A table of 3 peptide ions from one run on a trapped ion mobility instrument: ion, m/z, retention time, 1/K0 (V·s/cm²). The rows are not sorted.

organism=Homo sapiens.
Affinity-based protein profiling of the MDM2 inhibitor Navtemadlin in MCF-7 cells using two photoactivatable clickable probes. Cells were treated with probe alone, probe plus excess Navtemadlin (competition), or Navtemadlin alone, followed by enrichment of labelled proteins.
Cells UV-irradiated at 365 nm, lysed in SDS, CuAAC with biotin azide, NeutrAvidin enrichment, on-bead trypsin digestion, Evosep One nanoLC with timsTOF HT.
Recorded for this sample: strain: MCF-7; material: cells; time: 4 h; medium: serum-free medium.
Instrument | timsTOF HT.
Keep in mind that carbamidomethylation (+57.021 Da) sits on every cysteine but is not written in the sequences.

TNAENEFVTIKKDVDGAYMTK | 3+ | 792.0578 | 13.4 min | 0.950
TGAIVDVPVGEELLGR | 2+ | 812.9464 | 16.9 min | 1.053
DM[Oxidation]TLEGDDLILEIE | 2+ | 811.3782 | 19.5 min | 1.038